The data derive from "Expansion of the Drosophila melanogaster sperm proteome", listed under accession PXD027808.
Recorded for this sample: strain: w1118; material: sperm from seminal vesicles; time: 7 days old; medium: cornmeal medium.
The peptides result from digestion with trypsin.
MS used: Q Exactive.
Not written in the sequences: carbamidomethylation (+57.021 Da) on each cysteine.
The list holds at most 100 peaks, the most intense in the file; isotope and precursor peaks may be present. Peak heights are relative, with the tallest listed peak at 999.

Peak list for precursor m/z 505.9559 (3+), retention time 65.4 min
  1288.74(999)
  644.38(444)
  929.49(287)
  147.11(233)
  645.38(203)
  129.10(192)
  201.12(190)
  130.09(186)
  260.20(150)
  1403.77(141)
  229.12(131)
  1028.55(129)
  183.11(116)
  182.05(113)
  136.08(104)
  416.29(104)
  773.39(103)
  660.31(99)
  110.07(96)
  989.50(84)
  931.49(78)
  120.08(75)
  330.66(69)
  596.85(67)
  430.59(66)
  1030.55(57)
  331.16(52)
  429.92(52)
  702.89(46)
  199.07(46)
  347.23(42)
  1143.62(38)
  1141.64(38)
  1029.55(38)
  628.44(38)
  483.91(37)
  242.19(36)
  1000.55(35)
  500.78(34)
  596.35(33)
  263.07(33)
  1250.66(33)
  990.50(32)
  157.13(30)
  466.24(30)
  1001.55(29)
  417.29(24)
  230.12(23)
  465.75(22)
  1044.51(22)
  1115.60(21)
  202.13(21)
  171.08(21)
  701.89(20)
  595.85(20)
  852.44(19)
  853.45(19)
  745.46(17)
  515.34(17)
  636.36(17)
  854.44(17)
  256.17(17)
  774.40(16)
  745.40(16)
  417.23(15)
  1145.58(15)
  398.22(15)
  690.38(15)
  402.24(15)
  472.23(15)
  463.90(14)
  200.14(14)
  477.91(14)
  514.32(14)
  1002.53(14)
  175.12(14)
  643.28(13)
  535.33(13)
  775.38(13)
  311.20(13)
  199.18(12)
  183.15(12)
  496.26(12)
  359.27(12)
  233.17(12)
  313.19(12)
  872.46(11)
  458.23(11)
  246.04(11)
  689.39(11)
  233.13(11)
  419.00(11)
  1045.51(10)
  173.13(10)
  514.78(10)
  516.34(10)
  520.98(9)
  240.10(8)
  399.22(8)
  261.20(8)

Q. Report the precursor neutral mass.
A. From (m/z − 1.00728) × 3 we get 1514.846 Da.

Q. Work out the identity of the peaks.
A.
147.11 y1
260.20 y2
359.27 y3
416.29 y4
628.44 y6
514.32 y9++
595.85 y10++
644.38 y11++
429.92 y11+++
701.89 y12++
229.12 b2
773.39 b6
129.10 y1-H2O
130.09 y1-NH3
242.19 y2-H2O
201.12 a2
745.40 a6
256.17 internal VGV
417.23 internal PYR
660.31 internal PYRQD
136.08 immonium Y
202.13 a2 isotope
230.12 b2 isotope
261.20 y2 isotope
417.29 y4 isotope
774.40 b6 isotope

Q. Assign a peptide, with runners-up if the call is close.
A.
  IDPYRQDLVGVLK [99%]